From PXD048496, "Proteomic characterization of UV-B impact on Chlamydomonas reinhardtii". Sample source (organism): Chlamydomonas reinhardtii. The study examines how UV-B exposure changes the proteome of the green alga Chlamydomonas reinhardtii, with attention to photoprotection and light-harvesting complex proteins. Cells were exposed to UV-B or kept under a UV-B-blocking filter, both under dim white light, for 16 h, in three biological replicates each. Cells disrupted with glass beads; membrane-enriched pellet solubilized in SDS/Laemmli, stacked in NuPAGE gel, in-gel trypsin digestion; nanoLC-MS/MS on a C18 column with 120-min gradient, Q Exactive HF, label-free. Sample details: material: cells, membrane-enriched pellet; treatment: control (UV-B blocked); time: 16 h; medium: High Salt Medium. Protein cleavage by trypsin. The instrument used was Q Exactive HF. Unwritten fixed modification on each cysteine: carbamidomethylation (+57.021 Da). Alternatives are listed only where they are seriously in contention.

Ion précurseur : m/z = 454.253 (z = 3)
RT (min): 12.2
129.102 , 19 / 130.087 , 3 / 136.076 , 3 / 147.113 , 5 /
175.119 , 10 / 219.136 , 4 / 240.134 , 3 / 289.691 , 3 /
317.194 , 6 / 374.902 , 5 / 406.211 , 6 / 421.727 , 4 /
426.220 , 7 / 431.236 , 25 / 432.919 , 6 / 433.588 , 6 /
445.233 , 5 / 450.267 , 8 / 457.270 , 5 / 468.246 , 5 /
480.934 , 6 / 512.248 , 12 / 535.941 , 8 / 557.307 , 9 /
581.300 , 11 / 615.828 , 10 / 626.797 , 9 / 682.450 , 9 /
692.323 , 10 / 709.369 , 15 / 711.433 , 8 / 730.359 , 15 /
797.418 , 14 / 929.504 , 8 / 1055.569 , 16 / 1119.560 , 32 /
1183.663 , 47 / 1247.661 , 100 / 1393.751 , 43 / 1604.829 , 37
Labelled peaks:
y1	147.113
y3	406.211
y9	1119.560
y10	1247.661
b7^2+	421.727
y1-H2O	129.102
y1-NH3	130.087
y9-CH4SO	1055.569
y10-CH4SO	1183.663
y10-NH3^2+	615.828
precursor-CH4SO^3+	432.919
Ranking:
1. LKRPM(ox)AEICVK | 98%
Mods: oxidation on M5; Monoisotopic mass: 1359.7367 Da; Bond coverage: 5 of 10; Protein match: T-complex protein 1 subunit epsilon (CHLRE_03g156750v5, A8J7J2); Position in protein: 177-187